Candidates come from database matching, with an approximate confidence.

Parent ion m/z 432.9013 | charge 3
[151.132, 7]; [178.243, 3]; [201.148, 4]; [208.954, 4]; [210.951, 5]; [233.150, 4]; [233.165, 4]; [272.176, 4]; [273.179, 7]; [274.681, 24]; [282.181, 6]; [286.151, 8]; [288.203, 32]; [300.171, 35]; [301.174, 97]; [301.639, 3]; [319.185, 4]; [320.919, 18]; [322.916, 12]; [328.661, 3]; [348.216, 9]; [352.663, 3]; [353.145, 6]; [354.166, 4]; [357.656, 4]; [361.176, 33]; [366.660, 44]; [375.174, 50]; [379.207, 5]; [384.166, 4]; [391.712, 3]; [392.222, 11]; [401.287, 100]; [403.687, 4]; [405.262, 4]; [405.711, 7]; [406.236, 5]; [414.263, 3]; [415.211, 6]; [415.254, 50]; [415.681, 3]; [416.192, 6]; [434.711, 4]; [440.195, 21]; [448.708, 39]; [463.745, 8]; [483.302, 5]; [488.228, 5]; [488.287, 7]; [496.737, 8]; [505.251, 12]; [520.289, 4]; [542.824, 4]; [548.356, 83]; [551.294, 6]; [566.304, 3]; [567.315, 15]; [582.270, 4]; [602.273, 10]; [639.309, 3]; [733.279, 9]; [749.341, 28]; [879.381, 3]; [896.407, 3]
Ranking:
1) MRAENFFILR | 99%
PTMs: none | Formula: C59H93N17O14S | Calculated monoisotopic mass: 1295.6809 Da | Error: +0.9 ppm | Bond coverage: 5 of 9 | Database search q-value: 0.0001 | From protein: Actin-related protein 2/3 complex subunit 4 (ARPC4, P59998) | Measured neutral mass: 1295.682 Da | Order not fixed by the main ion series: M1-E4, L9-R10
Identified fragments:
* 201.148 = y3++
* 274.681 = y4++
* 288.203 = y2
* 301.639 = b5++
* 348.216 = y5++
* 366.660 = b6-NH3++
* 375.174 = b6++
* 401.287 = y3
* 440.195 = b7-NH3++
* 448.708 = b7++
* 488.228 = b4
* 496.737 = b8-NH3++
* 505.251 = b8++
* 548.356 = y4
* 602.273 = b5
* 749.341 = b6
* 879.381 = b7-NH3
* 896.407 = b7

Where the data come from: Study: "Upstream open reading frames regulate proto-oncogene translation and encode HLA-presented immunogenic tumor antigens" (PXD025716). Species: Homo sapiens. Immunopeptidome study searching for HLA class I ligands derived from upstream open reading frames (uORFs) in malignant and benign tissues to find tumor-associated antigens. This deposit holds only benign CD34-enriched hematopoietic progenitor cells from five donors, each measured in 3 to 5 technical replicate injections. Experimental condition: material: CD34-enriched hematopoietic progenitor cells from mobilized blood; clinical group: benign (no hematological malignancy); extract: HLA class I peptides (W6/32 immunoaffinity); method: nano-LC-MS/MS, Orbitrap Fusion Lumos, CID, positive. No digest: the peptides were measured without adding a protease. The technique used to fragment the peptides was CID.